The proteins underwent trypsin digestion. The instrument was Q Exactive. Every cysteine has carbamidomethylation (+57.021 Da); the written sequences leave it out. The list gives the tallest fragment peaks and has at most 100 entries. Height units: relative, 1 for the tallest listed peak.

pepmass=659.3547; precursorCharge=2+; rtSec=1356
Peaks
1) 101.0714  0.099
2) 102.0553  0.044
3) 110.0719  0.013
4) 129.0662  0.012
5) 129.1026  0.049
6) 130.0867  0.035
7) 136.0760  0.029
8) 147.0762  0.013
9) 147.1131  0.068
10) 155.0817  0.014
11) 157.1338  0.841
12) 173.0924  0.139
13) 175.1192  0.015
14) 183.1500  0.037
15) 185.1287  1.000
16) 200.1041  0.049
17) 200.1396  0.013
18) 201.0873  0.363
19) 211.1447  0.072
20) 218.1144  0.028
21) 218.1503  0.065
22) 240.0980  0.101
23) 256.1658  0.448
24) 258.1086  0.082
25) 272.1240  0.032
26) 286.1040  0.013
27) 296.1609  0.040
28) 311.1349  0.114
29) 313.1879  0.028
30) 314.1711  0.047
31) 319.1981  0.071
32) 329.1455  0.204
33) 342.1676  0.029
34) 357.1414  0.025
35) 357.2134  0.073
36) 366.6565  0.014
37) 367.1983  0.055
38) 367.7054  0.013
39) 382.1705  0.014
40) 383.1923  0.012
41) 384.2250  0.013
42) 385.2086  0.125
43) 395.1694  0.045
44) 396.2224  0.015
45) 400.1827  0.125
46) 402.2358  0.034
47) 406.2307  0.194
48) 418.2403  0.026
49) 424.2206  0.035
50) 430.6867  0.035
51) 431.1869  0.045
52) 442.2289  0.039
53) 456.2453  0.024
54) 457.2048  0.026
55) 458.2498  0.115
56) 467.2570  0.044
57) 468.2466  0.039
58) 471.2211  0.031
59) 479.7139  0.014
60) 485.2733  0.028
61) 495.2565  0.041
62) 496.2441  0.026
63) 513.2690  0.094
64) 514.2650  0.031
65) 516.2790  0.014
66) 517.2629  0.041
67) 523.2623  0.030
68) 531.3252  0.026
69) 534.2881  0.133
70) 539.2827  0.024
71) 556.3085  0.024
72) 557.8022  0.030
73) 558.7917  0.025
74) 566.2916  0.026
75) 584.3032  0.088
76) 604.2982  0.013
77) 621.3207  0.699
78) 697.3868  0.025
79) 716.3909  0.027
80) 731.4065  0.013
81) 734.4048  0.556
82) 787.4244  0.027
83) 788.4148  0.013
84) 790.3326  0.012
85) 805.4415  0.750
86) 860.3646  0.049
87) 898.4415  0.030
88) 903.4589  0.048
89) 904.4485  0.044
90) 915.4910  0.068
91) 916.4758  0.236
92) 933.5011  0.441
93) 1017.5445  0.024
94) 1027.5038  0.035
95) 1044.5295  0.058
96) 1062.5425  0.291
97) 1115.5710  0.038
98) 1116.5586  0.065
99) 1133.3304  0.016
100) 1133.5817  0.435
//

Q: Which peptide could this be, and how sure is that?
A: ALAEQALSQSTAK (0.99)

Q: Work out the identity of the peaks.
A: b2 (185.1287), a2 (157.1338), y8 (805.4415), y6 (621.3207), y7 (734.4048), b3 (256.1658), y9 (933.5011), y11 (1133.5817), int AE (201.0873), y10 (1062.5425), y9-NH3 (916.4758), int AEQ (329.1455), y4 (406.2307), int TA (173.0924), y5 (534.2881), b4 (385.2086), int AEQA (400.1827), y9-H2O^2 (458.2498), int AEQ-H2O (311.1349), int EQ-H2O (240.0980), imm Q (101.0714), b5 (513.2690), b6 (584.3032), int EQ (258.1086), a4 (357.2134), y3 (319.1981), y1 (147.1131), y9-H2O (915.4910), y2 (218.1503), y11-NH3 (1116.5586), y10-H2O (1044.5295), b4-H2O (367.1983), int QA (200.1041), y1-H2O (129.1026), int LAE (314.1711), imm E (102.0553), y9^2 (467.2570), y5-NH3 (517.2629), b5-H2O (495.2565), int LAE-H2O (296.1609), int LAEQ (442.2289), y11-H2O (1115.5710), y1-NH3 (130.0867), b5 13C (514.2650), y10-NH3^2 (523.2623), int QAL (313.1879), a5 (485.2733), y8-H2O (787.4244), y7-H2O (716.3909), b5-NH3 (496.2441), b6-H2O (566.2916), b7 (697.3868), a6 (556.3085), int TA-H2O (155.0817), y5-H2O (516.2790), y7^2 (367.7054), y6-NH3 (604.2982), y8-NH3 (788.4148), y2-H2O (200.1396)

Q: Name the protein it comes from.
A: Phosphoenolpyruvate-protein phosphotransferase (ptsI, A0A6L9JJ88), residues 547 to 559.

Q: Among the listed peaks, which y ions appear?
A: y1, y2, y3, y4, y5, y6, y7, y8, y9, y10 and y11.

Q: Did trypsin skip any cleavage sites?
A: The peptide contains none.